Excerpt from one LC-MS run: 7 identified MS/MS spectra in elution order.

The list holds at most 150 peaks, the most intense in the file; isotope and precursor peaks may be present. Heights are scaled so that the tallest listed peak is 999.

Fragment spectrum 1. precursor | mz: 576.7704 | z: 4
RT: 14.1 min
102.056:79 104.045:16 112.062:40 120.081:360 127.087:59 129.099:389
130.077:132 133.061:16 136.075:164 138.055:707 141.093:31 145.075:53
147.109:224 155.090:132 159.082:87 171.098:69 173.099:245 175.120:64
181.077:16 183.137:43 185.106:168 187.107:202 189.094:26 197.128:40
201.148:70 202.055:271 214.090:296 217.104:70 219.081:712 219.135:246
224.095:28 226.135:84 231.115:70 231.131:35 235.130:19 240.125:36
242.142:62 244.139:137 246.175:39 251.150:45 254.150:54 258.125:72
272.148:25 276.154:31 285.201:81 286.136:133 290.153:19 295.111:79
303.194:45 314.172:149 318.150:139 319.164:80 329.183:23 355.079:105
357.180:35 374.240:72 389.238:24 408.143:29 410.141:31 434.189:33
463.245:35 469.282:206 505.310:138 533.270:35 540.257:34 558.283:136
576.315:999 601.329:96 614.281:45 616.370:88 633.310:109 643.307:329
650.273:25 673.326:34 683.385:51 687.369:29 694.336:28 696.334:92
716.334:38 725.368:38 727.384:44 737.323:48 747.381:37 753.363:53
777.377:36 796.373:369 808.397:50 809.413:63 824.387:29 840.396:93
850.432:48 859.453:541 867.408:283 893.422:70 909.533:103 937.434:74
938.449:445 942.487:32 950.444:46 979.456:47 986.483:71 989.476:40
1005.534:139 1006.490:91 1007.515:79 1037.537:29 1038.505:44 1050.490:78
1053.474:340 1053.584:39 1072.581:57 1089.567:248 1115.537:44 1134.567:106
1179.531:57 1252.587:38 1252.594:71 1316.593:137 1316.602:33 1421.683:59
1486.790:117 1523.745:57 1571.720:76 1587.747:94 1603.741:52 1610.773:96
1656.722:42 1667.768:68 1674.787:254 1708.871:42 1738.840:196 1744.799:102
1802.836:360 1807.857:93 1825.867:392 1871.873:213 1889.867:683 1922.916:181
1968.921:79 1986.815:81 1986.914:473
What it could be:
1) AM[+15.9949]VPSGASTGIHEALEM[+15.9949]RDGDK (99%)
Chemical formula: C93H154N28O36S2
Order not fixed by the main ion series: A1-M2, G6-A7, T9-I11, L15-E16, M17-R18, G20-K22
Fragment ions:
- E immonium, 102.056
- b2, 219.081
- b3-CH4SO, 254.150
- a3, 290.153
- internal EAL, 314.172
- b3, 318.150
- y3, 319.164
- y4, 434.189
- y6-CH4SO, 673.326
- y6, 737.323
- y17-NH3²⁺, 893.422
- y8, 979.456
- y9, 1050.490
- y10-CH4SO, 1115.537
- y10, 1179.531
- y11-CH4SO, 1252.594
- y11, 1316.593
- y14-CH4SO, 1523.745
- y14, 1587.747
- y15-CH4SO, 1610.773
- y15, 1674.787
- y17-CH4SO, 1738.840
- y17, 1802.836
- y18-CH4SO, 1825.867
- y18-H2O, 1871.873
- y18, 1889.867
- y19-CH4SO, 1922.916
- y19-H2O, 1968.921
- y19, 1986.914

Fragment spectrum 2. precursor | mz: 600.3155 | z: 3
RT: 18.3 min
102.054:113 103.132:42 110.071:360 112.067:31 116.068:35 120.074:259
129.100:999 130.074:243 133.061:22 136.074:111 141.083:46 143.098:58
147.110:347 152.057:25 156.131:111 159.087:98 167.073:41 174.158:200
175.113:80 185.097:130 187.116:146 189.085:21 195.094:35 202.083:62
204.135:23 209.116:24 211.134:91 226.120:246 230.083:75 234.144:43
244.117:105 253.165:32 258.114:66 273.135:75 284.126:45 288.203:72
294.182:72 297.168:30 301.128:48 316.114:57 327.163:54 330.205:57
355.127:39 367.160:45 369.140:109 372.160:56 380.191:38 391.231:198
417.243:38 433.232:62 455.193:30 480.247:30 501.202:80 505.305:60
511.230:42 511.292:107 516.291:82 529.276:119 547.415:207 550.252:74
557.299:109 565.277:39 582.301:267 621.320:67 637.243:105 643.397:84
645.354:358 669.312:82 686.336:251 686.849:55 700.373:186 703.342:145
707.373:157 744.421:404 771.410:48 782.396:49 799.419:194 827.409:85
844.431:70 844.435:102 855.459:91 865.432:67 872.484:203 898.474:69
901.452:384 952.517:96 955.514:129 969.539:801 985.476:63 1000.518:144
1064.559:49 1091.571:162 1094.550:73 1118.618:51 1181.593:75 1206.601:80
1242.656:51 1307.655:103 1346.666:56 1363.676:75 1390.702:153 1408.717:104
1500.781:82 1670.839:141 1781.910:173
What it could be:
1) KGEEIEIVGHNTTPFK (99%)
Chemical formula: C80H127N21O26
Order not fixed by the main ion series: G2-I5, F15-K16
Fragment ions:
- E immonium, 102.054
- H immonium, 110.071
- y2, 294.182
- y5²⁺, 297.168
- internal GEE, 316.114
- y3, 391.231
- b5, 557.299
- b6-NH3, 669.312
- b6, 686.336
- y6, 707.373
- b7-NH3, 782.396
- b7, 799.419
- y7-NH3, 827.409
- y7, 844.431
- b8, 898.474
- y8, 901.452
- b9, 955.514
- y9, 1000.518
- b11, 1206.601
- y11, 1242.656
- b12, 1307.655
- b13-H2O, 1390.702
- b13, 1408.717
- y15, 1670.839
Probable co-eluting peptide: NDPQVVEELR (2+), giving y2 288.203, y3 417.243, y5 645.354, y6 744.421, y7 872.484, y8 969.539

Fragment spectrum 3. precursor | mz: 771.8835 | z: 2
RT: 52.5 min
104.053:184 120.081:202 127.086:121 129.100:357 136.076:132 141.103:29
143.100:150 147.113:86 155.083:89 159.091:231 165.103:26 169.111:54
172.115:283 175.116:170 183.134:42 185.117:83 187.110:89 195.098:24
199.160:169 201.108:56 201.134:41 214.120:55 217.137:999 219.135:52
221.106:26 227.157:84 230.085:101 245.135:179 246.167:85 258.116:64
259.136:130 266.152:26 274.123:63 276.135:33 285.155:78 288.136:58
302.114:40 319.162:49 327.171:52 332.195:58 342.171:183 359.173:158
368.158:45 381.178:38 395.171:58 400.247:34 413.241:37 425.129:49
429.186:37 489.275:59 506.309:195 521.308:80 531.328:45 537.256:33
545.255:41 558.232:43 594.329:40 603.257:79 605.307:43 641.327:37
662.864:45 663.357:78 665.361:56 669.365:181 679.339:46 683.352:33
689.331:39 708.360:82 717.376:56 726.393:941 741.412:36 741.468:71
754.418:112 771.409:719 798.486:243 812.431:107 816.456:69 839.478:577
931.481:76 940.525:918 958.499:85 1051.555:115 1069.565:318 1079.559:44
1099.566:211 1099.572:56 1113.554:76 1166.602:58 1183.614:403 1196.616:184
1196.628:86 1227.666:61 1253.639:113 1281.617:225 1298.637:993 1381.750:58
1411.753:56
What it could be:
1) MIDNETLGYFIAR (99%)
Chemical formula: C69H107N17O21S
Order not fixed by the main ion series: M1-I2, F10-A12
Fragment ions:
- M immonium, 104.053
- F immonium, 120.081
- Y immonium, 136.076
- y1, 175.116
- a2, 217.137
- b2, 245.135
- internal FIA, 332.195
- internal GYF, 368.158
- y4, 506.309
- y5, 669.365
- y6, 726.393
- y7, 839.478
- y8, 940.525
- y9-H2O, 1051.555
- y9, 1069.565
- y10, 1183.614
- y11-NH3, 1281.617
- y11, 1298.637

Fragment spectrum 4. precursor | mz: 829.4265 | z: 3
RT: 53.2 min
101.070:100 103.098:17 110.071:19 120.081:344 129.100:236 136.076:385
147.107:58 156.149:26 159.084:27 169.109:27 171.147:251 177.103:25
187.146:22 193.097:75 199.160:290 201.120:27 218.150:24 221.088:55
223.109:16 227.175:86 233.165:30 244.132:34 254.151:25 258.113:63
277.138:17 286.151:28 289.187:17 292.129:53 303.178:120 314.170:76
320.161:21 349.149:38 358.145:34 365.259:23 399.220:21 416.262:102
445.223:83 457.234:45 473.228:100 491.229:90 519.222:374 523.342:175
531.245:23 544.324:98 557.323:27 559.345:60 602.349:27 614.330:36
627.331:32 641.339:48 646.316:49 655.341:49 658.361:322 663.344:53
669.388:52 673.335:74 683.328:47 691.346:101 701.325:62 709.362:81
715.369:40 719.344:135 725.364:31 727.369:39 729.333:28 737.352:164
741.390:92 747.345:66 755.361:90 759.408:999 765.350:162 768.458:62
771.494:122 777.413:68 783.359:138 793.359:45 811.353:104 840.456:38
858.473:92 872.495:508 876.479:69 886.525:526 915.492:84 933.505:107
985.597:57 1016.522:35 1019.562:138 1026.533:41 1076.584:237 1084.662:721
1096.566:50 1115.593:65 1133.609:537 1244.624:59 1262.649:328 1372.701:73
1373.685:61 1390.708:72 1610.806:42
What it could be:
1) LLGTTAGYVGYQEGGFLTNQLQR (99%)
Chemical formula: C111H172N30O35
Order not fixed by the main ion series: G3-Y8, Q22-R23
Fragment ions:
- Q immonium, 101.070
- F immonium, 120.081
- Y immonium, 136.076
- b2, 227.175
- y2-NH3, 286.151
- internal YQ, 292.129
- y2, 303.178
- internal GYV, 320.161
- internal GYQ, 349.149
- y3, 416.262
- y4, 544.324
- y5-NH3, 641.339
- y5, 658.361
- y6, 759.408
- b8, 777.413
- b9-H2O, 858.473
- y7, 872.495
- b9, 876.479
- b10-H2O, 915.492
- b10, 933.505
- y8, 1019.562
- y9, 1076.584
- b11, 1096.566
- y10-H2O, 1115.593
- y10, 1133.609
- y11, 1262.649
- y12-H2O, 1372.701
- y12-NH3, 1373.685
- y12, 1390.708
- y14, 1610.806

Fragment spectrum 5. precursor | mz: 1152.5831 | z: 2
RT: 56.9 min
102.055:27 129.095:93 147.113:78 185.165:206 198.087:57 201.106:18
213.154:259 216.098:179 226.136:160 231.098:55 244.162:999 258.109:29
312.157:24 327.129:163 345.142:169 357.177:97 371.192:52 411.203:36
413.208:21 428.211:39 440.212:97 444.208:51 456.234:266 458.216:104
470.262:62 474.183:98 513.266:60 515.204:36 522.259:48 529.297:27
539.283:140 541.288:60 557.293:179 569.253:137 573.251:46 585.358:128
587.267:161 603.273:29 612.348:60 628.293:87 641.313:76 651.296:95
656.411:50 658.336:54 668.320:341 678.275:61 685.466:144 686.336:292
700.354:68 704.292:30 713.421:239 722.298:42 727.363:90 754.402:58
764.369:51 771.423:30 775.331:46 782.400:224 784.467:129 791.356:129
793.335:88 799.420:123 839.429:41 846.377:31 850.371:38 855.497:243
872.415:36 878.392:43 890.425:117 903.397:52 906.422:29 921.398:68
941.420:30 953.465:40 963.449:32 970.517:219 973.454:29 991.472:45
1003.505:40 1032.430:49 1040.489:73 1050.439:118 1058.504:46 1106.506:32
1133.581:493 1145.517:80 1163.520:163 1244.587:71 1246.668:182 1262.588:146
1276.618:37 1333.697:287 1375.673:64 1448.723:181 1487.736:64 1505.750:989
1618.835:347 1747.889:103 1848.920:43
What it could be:
1) VLENTEIGDSIYDAAGAELVPK (99%)
Chemical formula: C101H162N24O37
Order not fixed by the main ion series: V1-N4, E18-V20
Fragment ions:
- E immonium, 102.055
- y1, 147.113
- a2, 185.165
- internal NT-H2O, 198.087
- internal NT, 216.098
- internal TE, 231.098
- y2, 244.162
- internal DAA, 258.109
- internal ENT-H2O, 327.129
- internal ENT, 345.142
- internal LEN, 357.177
- internal GAEL, 371.192
- internal ENTE, 474.183
- a5, 529.297
- b5-H2O, 539.283
- b5, 557.293
- y5, 585.358
- y6, 656.411
- y13-H2O²⁺, 658.336
- b6-H2O, 668.320
- b6, 686.336
- y7, 713.421
- a7, 771.423
- b7-NH3, 782.400
- y8, 784.467
- b7, 799.420
- b8-NH3, 839.429
- y9, 855.497
- b9-H2O, 953.465
- y10, 970.517
- b10-H2O, 1040.489
- b10, 1058.504
- y11, 1133.581
- y12, 1246.668
- y13, 1333.697
- y14, 1448.723
- y15-H2O, 1487.736
- y15, 1505.750
- y16, 1618.835
- y17, 1747.889
- y18, 1848.920

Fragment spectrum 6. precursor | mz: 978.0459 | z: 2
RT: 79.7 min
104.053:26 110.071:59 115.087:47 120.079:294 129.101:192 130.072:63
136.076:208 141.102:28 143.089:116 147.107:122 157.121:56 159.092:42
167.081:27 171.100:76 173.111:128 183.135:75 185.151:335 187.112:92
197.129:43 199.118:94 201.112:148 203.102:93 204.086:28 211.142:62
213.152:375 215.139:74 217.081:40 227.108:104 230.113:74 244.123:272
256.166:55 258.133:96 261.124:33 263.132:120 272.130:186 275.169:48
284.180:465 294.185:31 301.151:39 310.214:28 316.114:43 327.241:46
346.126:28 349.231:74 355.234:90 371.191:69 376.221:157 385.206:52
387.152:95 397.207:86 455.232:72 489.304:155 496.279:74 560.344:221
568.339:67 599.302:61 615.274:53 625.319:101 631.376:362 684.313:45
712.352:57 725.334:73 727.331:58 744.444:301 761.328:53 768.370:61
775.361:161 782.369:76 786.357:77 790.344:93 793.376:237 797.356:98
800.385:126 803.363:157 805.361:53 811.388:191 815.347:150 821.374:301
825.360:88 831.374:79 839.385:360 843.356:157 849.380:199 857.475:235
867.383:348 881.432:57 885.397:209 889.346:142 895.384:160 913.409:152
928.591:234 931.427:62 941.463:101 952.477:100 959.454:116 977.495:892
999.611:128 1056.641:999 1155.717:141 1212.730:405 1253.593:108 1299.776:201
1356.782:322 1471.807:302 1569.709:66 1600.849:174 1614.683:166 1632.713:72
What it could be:
1) LVAAEDGSGVGAAIIAALTQK (99%)
Chemical formula: C85H147N23O29
Order not fixed by the main ion series: L1-A4, A13-I15, Q20-K21
Fragment ions:
- y1-H2O, 129.101
- internal AAI, 256.166
- y2, 275.169
- internal GSGV, 301.151
- internal AED, 316.114
- a4, 327.241
- b4, 355.234
- internal VAAE, 371.191
- y3, 376.221
- internal AAED, 387.152
- y4, 489.304
- y5, 560.344
- b6, 599.302
- y6, 631.376
- b8-H2O, 725.334
- b9-H2O, 782.369
- b9, 800.385
- b10-H2O, 881.432
- y9, 928.591
- y10, 999.611
- y11, 1056.641
- y12, 1155.717
- y13, 1212.730
- y14, 1299.776
- y15, 1356.782
- y16, 1471.807
- y17, 1600.849

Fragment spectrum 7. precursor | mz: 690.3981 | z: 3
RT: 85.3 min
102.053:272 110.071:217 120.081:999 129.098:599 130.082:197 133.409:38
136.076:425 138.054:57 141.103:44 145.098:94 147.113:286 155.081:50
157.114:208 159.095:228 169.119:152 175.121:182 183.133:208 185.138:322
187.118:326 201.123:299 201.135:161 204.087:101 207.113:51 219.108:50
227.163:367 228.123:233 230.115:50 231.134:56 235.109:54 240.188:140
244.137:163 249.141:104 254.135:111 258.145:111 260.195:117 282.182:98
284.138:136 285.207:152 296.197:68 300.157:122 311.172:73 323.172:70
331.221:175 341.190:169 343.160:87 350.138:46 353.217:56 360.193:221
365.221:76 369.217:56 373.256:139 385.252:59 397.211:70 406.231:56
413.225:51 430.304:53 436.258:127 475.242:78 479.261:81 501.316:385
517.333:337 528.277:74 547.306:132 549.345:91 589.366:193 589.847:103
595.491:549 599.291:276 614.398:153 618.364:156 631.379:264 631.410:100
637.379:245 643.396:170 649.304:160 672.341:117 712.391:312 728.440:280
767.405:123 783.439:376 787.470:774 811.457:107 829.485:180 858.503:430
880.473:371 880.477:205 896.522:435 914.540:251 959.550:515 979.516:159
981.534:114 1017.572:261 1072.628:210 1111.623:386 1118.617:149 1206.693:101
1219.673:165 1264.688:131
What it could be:
1) LLEENIVSVLTAGVNSVAIK (99%)
Chemical formula: C92H161N23O30
Order not fixed by the main ion series: L1-N5, S8-V9, G13-V14, V17-A18
Fragment ions:
- y1, 147.113
- y2, 260.195
- y4, 430.304
- y5, 517.333
- b5, 599.291
- y6, 631.379
- b6, 712.391
- y8, 787.470
- b7, 811.457
- y9, 858.503
- b8-H2O, 880.477
- y10, 959.550
- y11, 1072.628

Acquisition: Enzyme used for proteolysis: trypsin.